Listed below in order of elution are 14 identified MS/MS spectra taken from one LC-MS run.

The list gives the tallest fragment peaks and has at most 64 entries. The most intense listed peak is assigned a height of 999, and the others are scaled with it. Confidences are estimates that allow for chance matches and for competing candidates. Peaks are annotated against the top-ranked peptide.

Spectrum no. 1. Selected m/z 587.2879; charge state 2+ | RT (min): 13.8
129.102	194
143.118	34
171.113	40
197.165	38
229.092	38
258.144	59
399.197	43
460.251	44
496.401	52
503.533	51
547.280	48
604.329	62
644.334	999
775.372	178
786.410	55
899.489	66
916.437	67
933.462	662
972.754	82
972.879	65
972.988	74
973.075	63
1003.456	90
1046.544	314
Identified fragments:
m/z 644.33: y6
m/z 129.10: y1-H2O
m/z 775.37: y7
m/z 1003.46: y9
m/z 258.14: y2-NH3
m/z 547.28: y5
m/z 460.25: y4
m/z 399.20: b4
m/z 171.11: b2
m/z 229.09: NN internal
m/z 143.12: a2
ID: VANNMPSGQQK
ID confidence: 99%
Competing matches: -
Modified residues: none; Molecular formula: C47H80N16O17S; Error: +0.4 ppm; Bonds covered: 5 of 10; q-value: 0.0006; Precursor neutral mass: 1172.561 Da

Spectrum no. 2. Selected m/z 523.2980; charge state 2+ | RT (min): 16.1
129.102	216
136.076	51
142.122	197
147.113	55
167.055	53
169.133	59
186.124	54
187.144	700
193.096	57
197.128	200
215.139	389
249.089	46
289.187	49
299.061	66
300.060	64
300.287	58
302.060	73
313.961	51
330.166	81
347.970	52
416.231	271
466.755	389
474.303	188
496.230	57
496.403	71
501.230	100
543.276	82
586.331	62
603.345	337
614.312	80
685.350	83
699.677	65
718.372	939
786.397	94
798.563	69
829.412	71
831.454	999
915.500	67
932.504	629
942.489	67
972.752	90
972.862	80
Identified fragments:
m/z 831.45: y8
m/z 718.37: y7
m/z 187.14: a2
m/z 932.50: y9
m/z 466.76: y9++
m/z 215.14: b2
m/z 603.35: y6
m/z 416.23: y8++
m/z 129.10: y1-H2O
m/z 197.13: b2-H2O
m/z 474.30: y5
m/z 330.17: TLD internal
m/z 147.11: y1
m/z 186.12: GK internal
m/z 289.19: y3
ID: ITLDEGKAAK
ID confidence: 99%
Competing matches: -
Modified residues: none; Molecular formula: C45H80N12O16; Error: -0.1 ppm; Bonds covered: 7 of 9; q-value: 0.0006; Precursor neutral mass: 1044.581 Da

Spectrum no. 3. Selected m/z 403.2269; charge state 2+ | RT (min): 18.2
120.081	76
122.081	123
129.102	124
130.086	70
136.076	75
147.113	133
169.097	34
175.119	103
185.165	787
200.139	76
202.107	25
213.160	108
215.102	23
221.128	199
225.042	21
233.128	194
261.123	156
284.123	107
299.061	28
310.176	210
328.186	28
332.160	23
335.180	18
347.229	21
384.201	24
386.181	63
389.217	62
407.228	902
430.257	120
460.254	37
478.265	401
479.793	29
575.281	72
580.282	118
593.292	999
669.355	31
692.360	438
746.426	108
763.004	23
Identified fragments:
m/z 593.29: y5
m/z 407.23: y3
m/z 185.17: a2
m/z 692.36: y6
m/z 478.27: y4
m/z 310.18: y2
m/z 233.13: PY-CO internal
m/z 261.12: PY internal
m/z 147.11: y1
m/z 129.10: y1-H2O
m/z 213.16: b2
m/z 284.12: DAP internal
m/z 136.08: imm Y
m/z 575.28: y5-H2O
m/z 130.09: y1-NH3
m/z 389.22: y3-H2O
m/z 460.25: y4-H2O
m/z 169.10: AP internal
m/z 328.19: b3
m/z 332.16: APY internal
m/z 215.10: VD internal
ID: LVDAPYK
ID confidence: 99%
Competing matches: -
Modified residues: none; Molecular formula: C38H60N8O11; Error: +1.4 ppm; Bonds covered: 6 of 6; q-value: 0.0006; Precursor neutral mass: 804.439 Da

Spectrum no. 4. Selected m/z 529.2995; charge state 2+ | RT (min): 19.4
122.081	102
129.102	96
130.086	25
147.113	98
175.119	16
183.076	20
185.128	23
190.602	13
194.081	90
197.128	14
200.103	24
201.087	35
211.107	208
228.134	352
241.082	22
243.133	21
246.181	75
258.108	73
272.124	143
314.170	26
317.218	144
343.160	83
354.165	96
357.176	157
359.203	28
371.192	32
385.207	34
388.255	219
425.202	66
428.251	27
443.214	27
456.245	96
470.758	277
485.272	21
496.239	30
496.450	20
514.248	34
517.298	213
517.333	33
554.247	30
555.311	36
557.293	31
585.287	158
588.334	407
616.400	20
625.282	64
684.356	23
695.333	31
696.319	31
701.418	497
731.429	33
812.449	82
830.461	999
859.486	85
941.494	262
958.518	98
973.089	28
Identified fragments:
m/z 830.46: y8
m/z 701.42: y7
m/z 588.33: y6
m/z 228.13: b2
m/z 470.76: y9-H2O++
m/z 941.49: y9-NH3
m/z 388.26: y4
m/z 517.30: y5
m/z 211.11: b2-NH3
m/z 357.18: b3
m/z 317.22: y3
m/z 272.12: AEA internal
m/z 147.11: y1
m/z 958.52: y9
m/z 129.10: y1-H2O
m/z 343.16: AEAA internal
m/z 812.45: y8-H2O
m/z 246.18: y2
m/z 258.11: QE internal
m/z 201.09: AE internal
m/z 385.21: LAEA internal
m/z 371.19: QEL internal
m/z 443.21: ELAE internal
m/z 314.17: ELA internal
m/z 130.09: y1-NH3
m/z 185.13: LA internal
m/z 243.13: EL internal
m/z 183.08: AE-H2O internal
ID: VQELAEAAVK
ID confidence: 99%
Competing matches: -
Modified residues: none; Molecular formula: C46H80N12O16; Error: +2.8 ppm; Bonds covered: 9 of 9; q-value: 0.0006; Precursor neutral mass: 1056.584 Da
Likely co-fragmented peptide: AQQDVSVLAK (2+), giving b2 200.10, y5 517.33, y6 616.40, y7 731.43, y8 859.49

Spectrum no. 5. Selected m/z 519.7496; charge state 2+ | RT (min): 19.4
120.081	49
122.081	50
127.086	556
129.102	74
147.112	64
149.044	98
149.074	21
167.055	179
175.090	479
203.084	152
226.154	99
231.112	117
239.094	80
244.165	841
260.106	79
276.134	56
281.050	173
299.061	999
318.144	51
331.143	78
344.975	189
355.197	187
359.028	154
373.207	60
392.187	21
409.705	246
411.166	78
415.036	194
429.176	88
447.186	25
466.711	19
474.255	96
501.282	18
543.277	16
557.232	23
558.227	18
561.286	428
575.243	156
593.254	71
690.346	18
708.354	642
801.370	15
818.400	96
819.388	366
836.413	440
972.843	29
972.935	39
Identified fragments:
m/z 244.17: y2
m/z 708.35: y6
m/z 175.09: a2
m/z 836.41: y7
m/z 561.29: y5
m/z 819.39: y7-NH3
m/z 409.71: y7-H2O++
m/z 355.20: y3-H2O
m/z 203.08: b2
m/z 226.15: y2-H2O
m/z 818.40: y7-H2O
m/z 474.26: y4
m/z 260.11: MQ internal
m/z 331.14: b3
m/z 129.10: y1-H2O
m/z 147.11: y1
m/z 373.21: y3
m/z 276.13: QF internal
m/z 120.08: imm F
m/z 690.35: y6-H2O
m/z 543.28: y5-H2O
ID: AMQFSTEPK
ID confidence: 99%
Competing matches: -
Modified residues: none; Molecular formula: C45H71N11O15S; Error: -0.5 ppm; Bonds covered: 7 of 8; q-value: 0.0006; Precursor neutral mass: 1037.485 Da

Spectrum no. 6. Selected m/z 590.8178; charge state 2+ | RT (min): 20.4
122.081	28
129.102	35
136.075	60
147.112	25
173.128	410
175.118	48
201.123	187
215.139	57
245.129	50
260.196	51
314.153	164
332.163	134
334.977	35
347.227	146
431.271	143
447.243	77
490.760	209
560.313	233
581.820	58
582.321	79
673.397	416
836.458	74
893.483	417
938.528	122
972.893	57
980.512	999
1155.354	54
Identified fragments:
m/z 980.51: y8
m/z 893.48: y7
m/z 673.40: y5
m/z 173.13: a2
m/z 560.31: y4
m/z 490.76: y8++
m/z 201.12: b2
m/z 431.27: y3
m/z 447.24: y7++
m/z 836.46: y6
m/z 136.08: imm Y
m/z 175.12: y1
ID: SLSGYLEQKR
ID confidence: 99%
Competing matches: -
Modified residues: none; Molecular formula: C51H85N15O17; Error: -3.2 ppm; Bonds covered: 7 of 9; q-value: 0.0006; Precursor neutral mass: 1179.621 Da

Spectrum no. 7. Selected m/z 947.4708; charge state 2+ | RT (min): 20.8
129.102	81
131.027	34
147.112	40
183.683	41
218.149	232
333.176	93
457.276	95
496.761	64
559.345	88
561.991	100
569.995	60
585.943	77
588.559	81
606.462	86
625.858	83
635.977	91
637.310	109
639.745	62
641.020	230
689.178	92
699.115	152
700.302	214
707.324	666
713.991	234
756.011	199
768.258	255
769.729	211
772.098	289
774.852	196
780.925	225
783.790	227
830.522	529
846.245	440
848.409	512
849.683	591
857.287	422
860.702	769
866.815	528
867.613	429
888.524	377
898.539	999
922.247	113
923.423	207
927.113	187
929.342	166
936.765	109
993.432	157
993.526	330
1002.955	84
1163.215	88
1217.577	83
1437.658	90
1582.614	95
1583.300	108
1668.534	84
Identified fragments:
m/z 218.15: y2
m/z 774.85: y13-NH3++
m/z 457.28: b4
m/z 333.18: y3
m/z 1437.66: y12
m/z 559.35: y5
m/z 1217.58: y10
m/z 129.10: y1-H2O
m/z 147.11: y1
ID: ISKQGYYHNEDLIDAK
ID confidence: 90%
Competing matches: -
Modified residues: none; Molecular formula: C84H128N22O28; Error: +0.1 ppm; Bonds covered: 6 of 15; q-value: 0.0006; Precursor neutral mass: 1892.927 Da

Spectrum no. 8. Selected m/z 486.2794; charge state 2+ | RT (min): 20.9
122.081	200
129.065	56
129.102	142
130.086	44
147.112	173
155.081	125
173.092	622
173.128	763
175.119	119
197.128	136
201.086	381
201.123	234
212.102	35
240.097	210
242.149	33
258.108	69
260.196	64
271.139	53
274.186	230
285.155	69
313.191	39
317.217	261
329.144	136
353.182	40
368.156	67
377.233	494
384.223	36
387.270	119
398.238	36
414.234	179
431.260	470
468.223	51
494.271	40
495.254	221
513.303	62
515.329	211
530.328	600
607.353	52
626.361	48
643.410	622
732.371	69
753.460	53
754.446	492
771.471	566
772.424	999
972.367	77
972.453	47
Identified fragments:
m/z 173.09: a2
m/z 643.41: y6
m/z 530.33: y5
m/z 771.47: y7
m/z 754.45: y7-NH3
m/z 431.26: y4
m/z 201.09: b2
m/z 317.22: y3
m/z 240.10: EQ-H2O internal
m/z 414.23: y4-NH3
m/z 147.11: y1
m/z 129.10: y1-H2O
m/z 329.14: b3
m/z 258.11: EQ internal
m/z 285.16: NGL internal
m/z 260.20: y2
m/z 513.30: y5-NH3
m/z 271.14: VNG internal
m/z 130.09: y1-NH3
m/z 384.22: LVNG internal
m/z 242.15: QL internal
ID: AEQLVNGLK
ID confidence: 99%
Competing matches: -
Modified residues: none; Molecular formula: C42H74N12O14; Error: -0.5 ppm; Bonds covered: 7 of 8; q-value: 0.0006; Precursor neutral mass: 970.544 Da

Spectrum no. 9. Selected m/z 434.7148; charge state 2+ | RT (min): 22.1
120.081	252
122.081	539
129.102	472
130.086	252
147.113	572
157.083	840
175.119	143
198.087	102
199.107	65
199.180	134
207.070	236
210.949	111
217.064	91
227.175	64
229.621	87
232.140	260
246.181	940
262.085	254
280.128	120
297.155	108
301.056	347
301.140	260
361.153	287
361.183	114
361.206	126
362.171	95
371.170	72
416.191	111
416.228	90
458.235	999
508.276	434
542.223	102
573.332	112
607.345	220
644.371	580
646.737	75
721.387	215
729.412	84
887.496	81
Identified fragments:
m/z 246.18: y2
m/z 147.11: y1
m/z 129.10: y1-H2O
m/z 508.28: y4
m/z 361.15: b3
m/z 262.09: b2
m/z 120.08: imm F
m/z 130.09: y1-NH3
m/z 607.35: y5
m/z 721.39: y6
m/z 361.21: y3
m/z 297.16: b3-CH4SO
m/z 198.09: b2-CH4SO
m/z 362.17: VFD internal
ID: M[+15.9949]NVFDVK
ID confidence: 99%
Competing matches: -
Modified residues: oxidation on M1; Molecular formula: C38H61N9O12S; Error: -1.1 ppm; Bonds covered: 6 of 6; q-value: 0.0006; Precursor neutral mass: 867.415 Da

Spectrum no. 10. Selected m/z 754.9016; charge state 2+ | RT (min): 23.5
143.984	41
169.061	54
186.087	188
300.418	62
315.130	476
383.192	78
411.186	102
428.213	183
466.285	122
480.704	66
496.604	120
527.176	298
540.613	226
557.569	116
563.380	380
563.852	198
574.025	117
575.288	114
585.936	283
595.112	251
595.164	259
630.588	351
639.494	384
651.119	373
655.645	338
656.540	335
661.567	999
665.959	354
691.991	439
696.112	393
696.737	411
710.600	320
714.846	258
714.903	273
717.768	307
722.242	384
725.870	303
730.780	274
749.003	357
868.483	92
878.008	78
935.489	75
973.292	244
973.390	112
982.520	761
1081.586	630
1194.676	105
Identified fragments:
m/z 982.52: y8
m/z 1081.59: y9
m/z 315.13: b3
m/z 186.09: b2
m/z 428.21: b4
m/z 1194.68: y10
m/z 411.19: b4-NH3
m/z 868.48: y7
m/z 169.06: b2-NH3
ID: ANELVNTLSEKYK
ID confidence: 90%
Competing matches: -
Modified residues: none; Molecular formula: C66H109N17O23; Error: +0.3 ppm; Bonds covered: 5 of 12; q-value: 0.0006; Precursor neutral mass: 1507.789 Da

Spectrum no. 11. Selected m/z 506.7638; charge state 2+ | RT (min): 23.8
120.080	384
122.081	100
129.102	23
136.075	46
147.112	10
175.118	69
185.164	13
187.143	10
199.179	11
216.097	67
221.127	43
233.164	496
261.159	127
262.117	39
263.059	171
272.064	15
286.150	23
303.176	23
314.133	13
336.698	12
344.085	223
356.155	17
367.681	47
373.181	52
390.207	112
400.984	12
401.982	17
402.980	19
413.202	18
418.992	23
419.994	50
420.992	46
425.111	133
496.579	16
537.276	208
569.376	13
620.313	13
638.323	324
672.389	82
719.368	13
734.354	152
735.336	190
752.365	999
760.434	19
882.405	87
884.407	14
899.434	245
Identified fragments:
m/z 752.37: y6
m/z 233.16: a2
m/z 120.08: imm F
m/z 638.32: y5
m/z 899.43: y7
m/z 537.28: y4
m/z 735.34: y6-NH3
m/z 734.35: y6-H2O
m/z 261.16: b2
m/z 390.21: y3
m/z 882.41: y7-NH3
m/z 175.12: y1
m/z 216.10: NT internal
m/z 373.18: y3-NH3
m/z 367.68: y6-H2O++
m/z 262.12: FN internal
m/z 286.15: y2-NH3
m/z 303.18: y2
m/z 620.31: y5-H2O
ID: LFNTFSQR
ID confidence: 99%
Competing matches: -
Modified residues: none; Molecular formula: C46H69N13O13; Error: -0.7 ppm; Bonds covered: 7 of 7; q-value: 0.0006; Precursor neutral mass: 1011.513 Da

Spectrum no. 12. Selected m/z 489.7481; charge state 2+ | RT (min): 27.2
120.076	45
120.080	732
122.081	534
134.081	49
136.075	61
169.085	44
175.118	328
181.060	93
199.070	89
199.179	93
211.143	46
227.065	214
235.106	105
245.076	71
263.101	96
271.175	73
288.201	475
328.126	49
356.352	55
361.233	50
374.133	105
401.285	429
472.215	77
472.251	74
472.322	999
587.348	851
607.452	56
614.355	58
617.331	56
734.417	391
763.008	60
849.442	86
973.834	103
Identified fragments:
m/z 472.32: y4
m/z 587.35: y5
m/z 120.08: imm F
m/z 288.20: y2
m/z 401.29: y3
m/z 734.42: y6
m/z 175.12: y1
m/z 227.07: b2-H2O
m/z 235.11: DF-CO internal
m/z 374.13: b3-H2O
m/z 263.10: DF internal
m/z 849.44: y7
m/z 271.18: y2-NH3
m/z 245.08: b2
ID: EDFDALIR
ID confidence: 99%
Competing matches: -
Modified residues: none; Molecular formula: C43H67N11O15; Error: -0.2 ppm; Bonds covered: 7 of 7; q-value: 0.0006; Precursor neutral mass: 977.482 Da

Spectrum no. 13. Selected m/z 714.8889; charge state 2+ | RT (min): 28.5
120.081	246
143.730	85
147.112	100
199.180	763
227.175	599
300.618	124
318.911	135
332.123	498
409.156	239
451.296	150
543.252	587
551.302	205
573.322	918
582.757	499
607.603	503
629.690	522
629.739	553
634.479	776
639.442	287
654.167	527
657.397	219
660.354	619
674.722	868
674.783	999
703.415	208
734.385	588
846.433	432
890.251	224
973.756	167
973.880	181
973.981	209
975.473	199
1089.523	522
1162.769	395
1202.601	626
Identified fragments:
m/z 573.32: y5
m/z 199.18: a2
m/z 1202.60: y10
m/z 660.35: y6
m/z 227.18: b2
m/z 543.25: LNEW internal
m/z 1089.52: y9
m/z 846.43: y7
m/z 975.47: y8
m/z 147.11: y1
ID: IILNEWSPETVK
ID confidence: 99%
Competing matches: -
Modified residues: none; Molecular formula: C66H105N15O20; Error: -1.9 ppm; Bonds covered: 7 of 11; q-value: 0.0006; Precursor neutral mass: 1427.763 Da

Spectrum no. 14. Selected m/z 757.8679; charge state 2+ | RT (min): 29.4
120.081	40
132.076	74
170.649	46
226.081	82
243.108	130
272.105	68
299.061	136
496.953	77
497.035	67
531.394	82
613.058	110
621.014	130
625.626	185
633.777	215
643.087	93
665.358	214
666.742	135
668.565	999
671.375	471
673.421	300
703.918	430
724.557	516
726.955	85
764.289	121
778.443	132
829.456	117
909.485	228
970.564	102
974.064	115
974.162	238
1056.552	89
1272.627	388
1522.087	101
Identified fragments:
m/z 1272.63: y10
m/z 909.49: y7
m/z 665.36: y5
m/z 778.44: y6
m/z 243.11: b2
m/z 1056.55: y8
m/z 226.08: b2-NH3
m/z 120.08: imm F
ID: NQTDFMLNQLYK
ID confidence: 90%
Competing matches: -
Modified residues: none; Molecular formula: C67H103N17O21S; Error: -1.5 ppm; Bonds covered: 5 of 11; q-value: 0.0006; Precursor neutral mass: 1513.721 Da

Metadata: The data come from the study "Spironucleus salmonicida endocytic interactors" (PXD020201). Sample organism: Spironucleus salmonicida. Conditions of this sample: extract: native anti-HA co-immunoprecipitation eluate. Proteins were subjected to digestion with trypsin. Spectra from Orbitrap Fusion Lumos.